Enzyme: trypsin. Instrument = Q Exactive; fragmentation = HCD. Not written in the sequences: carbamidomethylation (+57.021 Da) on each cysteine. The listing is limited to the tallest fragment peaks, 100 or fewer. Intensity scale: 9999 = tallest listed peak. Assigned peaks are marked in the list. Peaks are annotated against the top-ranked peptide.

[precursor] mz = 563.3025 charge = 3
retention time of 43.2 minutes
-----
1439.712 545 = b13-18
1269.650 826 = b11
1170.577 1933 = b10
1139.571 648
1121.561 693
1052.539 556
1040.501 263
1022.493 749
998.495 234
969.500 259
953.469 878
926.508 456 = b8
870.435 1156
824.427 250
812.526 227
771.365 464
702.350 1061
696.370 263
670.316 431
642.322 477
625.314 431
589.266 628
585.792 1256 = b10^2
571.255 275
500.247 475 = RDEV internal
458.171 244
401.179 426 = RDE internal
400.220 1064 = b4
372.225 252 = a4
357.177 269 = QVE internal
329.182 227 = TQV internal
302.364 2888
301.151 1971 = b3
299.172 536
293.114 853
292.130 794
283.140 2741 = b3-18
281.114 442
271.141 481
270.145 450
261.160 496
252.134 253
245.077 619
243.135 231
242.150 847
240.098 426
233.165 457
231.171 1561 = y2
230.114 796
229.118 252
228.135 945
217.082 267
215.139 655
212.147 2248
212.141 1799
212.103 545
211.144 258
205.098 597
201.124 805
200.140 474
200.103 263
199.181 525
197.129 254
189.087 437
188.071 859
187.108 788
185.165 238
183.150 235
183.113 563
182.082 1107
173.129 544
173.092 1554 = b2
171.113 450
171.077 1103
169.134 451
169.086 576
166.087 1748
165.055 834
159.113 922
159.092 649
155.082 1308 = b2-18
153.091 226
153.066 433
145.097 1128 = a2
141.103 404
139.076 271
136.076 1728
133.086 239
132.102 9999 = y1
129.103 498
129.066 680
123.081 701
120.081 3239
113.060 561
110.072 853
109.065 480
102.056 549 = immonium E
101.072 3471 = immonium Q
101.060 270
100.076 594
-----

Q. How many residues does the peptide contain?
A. Its length is 15 residues.

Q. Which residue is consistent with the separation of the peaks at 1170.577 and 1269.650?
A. They sit 99.073 apart, and that matches valine (V) (residue mass 99.068).

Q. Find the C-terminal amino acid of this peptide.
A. Leucine or isoleucine, L/I.

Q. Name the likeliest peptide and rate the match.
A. ATQVEQLRDEVTSVL
ID confidence: 99%
Alternative assignments: n/a

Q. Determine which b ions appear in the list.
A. b2, b3, b4, b8, b10 and b11.